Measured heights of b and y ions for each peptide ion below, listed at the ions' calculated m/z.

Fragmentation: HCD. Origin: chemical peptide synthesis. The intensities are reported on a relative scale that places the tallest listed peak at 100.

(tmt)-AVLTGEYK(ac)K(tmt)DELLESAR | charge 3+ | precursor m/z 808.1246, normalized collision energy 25
175.119:22 (y1)
301.207:15 (b1)
333.188:29 (y3)
400.276:14 (b2)
462.231:8 (y4)
513.360:13 (b3)
645.367:7 (y9++)
688.399:13 (y6)
745.953:13 (b9++)
800.472:19 (b6)
803.466:100 (b10++)
811.951:35 (y11++)
817.441:39 (y7)
867.988:34 (b11++)
904.983:14 (y13++)
924.530:16 (b12++)
932.468:9 (y8)
955.507:24 (y14++)
981.072:11 (b13++)
1012.049:17 (y15++)
1045.593:30 (b14++)
1061.583:17 (y16++)
1089.109:8 (b15++)
1124.627:15 (b16++)
1133.640:68 (b8)

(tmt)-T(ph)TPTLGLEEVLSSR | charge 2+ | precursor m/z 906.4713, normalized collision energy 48
175.119:100 (y1)
262.151:31 (y2)
349.183:30 (y3)
411.184:27 (b1)
462.267:26 (y4)
512.232:7 (b2)
561.336:52 (y5)
690.378:34 (y6)
710.332:6 (b4)
819.421:10 (y7)
880.438:15 (b6)
932.505:5 (y8)
989.526:22 (y9)
1102.610:13 (y10)
1203.658:6 (y11)
1300.711:17 (y12)

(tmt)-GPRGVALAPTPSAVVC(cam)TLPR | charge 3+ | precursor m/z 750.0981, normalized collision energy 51
175.119:84 (y1)
270.676:34 (b3++)
272.172:100 (y2)
287.192:53 (b1)
299.187:31 (b4++)
348.721:31 (b5++)
384.244:93 (b2)
385.256:26 (y3)
440.782:76 (b7++)
476.301:50 (b8++)
486.303:21 (y4)
524.827:12 (b9++)
540.346:22 (b3)
575.351:19 (b10++)
597.367:10 (b4)
646.334:31 (y5)
667.393:7 (b12++)
696.435:31 (b5)
745.403:31 (y6)
767.473:66 (b6)
844.471:16 (y7)
880.557:40 (b7)
915.508:10 (y8)
951.594:28 (b8)
1002.540:19 (y9)
1099.593:19 (y10)
1149.694:7 (b10)

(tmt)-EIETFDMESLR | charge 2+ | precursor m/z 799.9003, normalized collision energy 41
175.119:91 (y1)
288.203:11 (y2)
359.213:100 (b1)
375.235:40 (y3)
472.297:35 (b2)
504.278:6 (y4)
601.339:62 (b3)
635.318:99 (y5)
702.387:34 (b4)
750.345:9 (y6)
849.456:9 (b5)
897.413:7 (y7)
964.482:83 (b6)
998.461:18 (y8)
1095.523:9 (b7)
1127.504:9 (y9)
1224.566:5 (b8)
1240.588:13 (y10)
1424.682:6 (b10)

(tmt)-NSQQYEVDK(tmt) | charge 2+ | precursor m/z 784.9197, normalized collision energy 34
344.213:62 (b1)
376.276:100 (y1)
431.245:34 (b2)
491.303:12 (y2)
559.304:34 (b3)
590.371:15 (y3)
687.362:12 (b4)
719.414:15 (y4)
850.426:9 (b5)
882.477:20 (y5)
979.468:11 (b6)
1010.536:24 (y6)
1138.594:14 (y7)
1193.564:40 (b8)
1225.626:28 (y8)

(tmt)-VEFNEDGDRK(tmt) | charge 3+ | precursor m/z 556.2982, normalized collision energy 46
266.692:40 (y2++)
329.239:45 (b1)
352.716:70 (y4++)
376.276:59 (y1)
410.230:8 (y5++)
458.281:100 (b2)
605.350:27 (b3)
646.309:3 (b9++)
669.828:4 (y9++)
704.425:9 (y4)
719.393:26 (b4)
819.452:4 (y5)
848.435:6 (b5)
948.495:1 (y6)
963.462:9 (b6)
1062.538:3 (y7)
1135.510:5 (b8)
1209.606:4 (y8)
1338.649:5 (y9)

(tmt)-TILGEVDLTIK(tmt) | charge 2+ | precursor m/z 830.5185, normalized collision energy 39
331.218:45 (b1)
376.276:100 (y1)
444.302:41 (b2)
489.360:31 (y2)
557.386:22 (b3)
590.407:18 (y3)
703.492:34 (y4)
743.450:20 (b5)
818.518:15 (y5)
842.518:13 (b6)
957.545:45 (b7)
1070.630:12 (b8)
1103.651:15 (y8)
1171.677:13 (b9)
1216.735:19 (y9)

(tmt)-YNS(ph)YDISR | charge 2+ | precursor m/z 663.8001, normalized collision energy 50
175.119:100 (y1)
262.151:25 (y2)
375.235:80 (y3)
393.234:45 (b1)
490.262:6 (y4)
507.276:34 (b2)
653.325:5 (y5)

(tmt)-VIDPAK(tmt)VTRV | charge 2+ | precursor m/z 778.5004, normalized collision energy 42
274.187:2 (y2)
329.239:42 (b1)
375.235:4 (y3)
442.323:13 (b2)
474.303:4 (y4)
500.329:28 (y7++)
541.852:3 (b6++)
557.350:65 (b3)
591.387:2 (b7++)
641.910:1 (b8++)
719.961:2 (b9++)
725.440:2 (b5)
831.561:2 (y5)
999.651:100 (y7)
1114.678:4 (y8)
1227.762:9 (y9)

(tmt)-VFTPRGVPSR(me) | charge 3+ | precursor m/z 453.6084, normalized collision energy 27
187.113:8 (y3++)
189.135:75 (y1)
329.239:44 (b1)
373.219:40 (y3)
391.735:36 (y7++)
415.758:22 (b5++)
442.259:14 (y8++)
444.269:11 (b6++)
472.288:11 (y4)
476.307:27 (b2)
493.803:90 (b7++)
515.793:28 (y9++)
529.309:69 (y5)
577.355:47 (b3)
585.845:100 (b9++)

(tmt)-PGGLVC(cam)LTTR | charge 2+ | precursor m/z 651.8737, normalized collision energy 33
175.119:100 (y1)
276.167:30 (y2)
384.244:21 (b2)
441.266:15 (b3)
490.298:11 (y4)
554.350:44 (b4)
650.329:14 (y5)
653.418:90 (b5)
749.397:23 (y6)
813.449:70 (b6)
862.482:8 (y7)
919.503:19 (y8)
926.533:55 (b7)
976.524:39 (y9)
1027.581:38 (b8)

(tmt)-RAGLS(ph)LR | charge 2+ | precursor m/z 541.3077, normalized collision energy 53
175.119:100 (y1)
288.203:16 (y2)
386.271:14 (b1)
514.330:9 (b3)
627.414:6 (b4)

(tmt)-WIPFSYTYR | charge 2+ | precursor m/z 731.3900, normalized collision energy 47
175.119:51 (y1)
338.182:14 (y2)
416.250:100 (b1)
439.230:5 (y3)
467.227:10 (y7++)
529.334:51 (b2)
602.293:3 (y4)
689.325:4 (y5)
773.455:4 (b4)
836.394:2 (y6)
860.487:4 (b5)
933.446:11 (y7)
1046.531:2 (y8)

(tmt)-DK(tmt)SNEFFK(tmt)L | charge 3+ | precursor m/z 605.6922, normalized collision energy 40
345.197:55 (b1)
351.731:13 (b2++)
395.247:12 (b3++)
452.269:35 (b4++)
489.360:52 (y2)
516.790:100 (b5++)
590.324:62 (b6++)
636.428:45 (y3)
663.858:28 (b7++)
735.940:28 (y8++)
783.497:32 (y4)
912.539:7 (y5)
1026.582:9 (y6)
1032.573:17 (b5)
1113.614:10 (y7)
1179.641:20 (b6)